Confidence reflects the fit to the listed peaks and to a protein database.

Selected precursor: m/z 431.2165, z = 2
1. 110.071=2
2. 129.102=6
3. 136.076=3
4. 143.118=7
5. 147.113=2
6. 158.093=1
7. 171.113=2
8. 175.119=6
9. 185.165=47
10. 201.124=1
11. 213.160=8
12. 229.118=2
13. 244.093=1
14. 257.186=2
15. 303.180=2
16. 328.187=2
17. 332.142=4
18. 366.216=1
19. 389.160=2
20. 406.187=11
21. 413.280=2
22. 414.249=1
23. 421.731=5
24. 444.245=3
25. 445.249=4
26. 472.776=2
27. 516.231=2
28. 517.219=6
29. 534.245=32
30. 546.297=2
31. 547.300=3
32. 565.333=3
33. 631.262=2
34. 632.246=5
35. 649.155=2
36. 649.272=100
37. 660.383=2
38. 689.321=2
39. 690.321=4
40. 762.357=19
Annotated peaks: y1 +R 175.119, y3 +GC[Propionamide] 406.187, y4 +Q 534.245, y5 +D 649.272, y6 +I 762.357, b2 +VI 213.160, b3 +D 328.187, y1-NH3 158.093, y2-NH3 332.142, y3-NH3 389.160, y4-H2O 516.231, y4-NH3 517.219, y5-H2O 631.262, y5-NH3 632.246, a2 185.165, int. ID-CO 201.124, int. ID 229.118, int. DQ 244.093
Proposed sequence: VIDQGC[Propionamide]R, 75%
Measured neutral mass: 860.418 Da

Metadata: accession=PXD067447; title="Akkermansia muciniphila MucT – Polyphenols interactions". This sample is of Akkermansia muciniphila ATCC BAA-835 origin. Conditions of this sample: strain: MucT (ATCC BAA-835); material: cells; medium: basal medium; treatment: vehicle control; time: 12 h. Digestion: trypsin. Instrument used: Orbitrap Exploris 480. Fragmentation used: HCD.